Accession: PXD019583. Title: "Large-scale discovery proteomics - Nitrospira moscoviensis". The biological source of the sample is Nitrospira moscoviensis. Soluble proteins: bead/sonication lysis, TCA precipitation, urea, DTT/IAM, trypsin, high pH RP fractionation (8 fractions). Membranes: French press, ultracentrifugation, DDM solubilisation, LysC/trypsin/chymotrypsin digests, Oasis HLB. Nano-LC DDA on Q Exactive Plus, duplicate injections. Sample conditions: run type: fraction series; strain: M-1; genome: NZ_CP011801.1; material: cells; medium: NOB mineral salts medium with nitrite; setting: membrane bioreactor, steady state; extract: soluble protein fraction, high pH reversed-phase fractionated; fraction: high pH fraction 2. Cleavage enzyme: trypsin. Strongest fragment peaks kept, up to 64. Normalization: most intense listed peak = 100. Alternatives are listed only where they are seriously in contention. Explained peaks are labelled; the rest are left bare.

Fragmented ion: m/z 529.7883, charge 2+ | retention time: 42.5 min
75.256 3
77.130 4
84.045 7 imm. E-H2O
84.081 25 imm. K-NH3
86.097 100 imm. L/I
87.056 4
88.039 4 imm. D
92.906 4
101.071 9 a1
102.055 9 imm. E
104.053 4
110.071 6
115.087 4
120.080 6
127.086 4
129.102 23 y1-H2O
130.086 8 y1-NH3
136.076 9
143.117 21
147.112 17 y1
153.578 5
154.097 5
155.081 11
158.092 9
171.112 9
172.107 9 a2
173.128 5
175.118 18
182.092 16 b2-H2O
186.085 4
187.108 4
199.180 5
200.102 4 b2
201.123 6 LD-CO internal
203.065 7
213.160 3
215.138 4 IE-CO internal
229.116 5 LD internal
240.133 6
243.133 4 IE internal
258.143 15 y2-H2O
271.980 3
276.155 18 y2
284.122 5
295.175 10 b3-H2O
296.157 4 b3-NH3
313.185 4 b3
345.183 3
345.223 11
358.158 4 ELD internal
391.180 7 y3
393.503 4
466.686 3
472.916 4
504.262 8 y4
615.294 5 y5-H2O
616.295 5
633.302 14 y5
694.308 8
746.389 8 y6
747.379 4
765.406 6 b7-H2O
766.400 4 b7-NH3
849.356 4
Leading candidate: QALIELDEK
Confidence: firm, 99%
Elemental formula: C46H79N11O17
Share of listed intensity explained: 62%
Cleavages seen: 7 of 8
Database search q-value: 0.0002
Organism: Nitrospira moscoviensis
Neutral mass: 1057.562 Da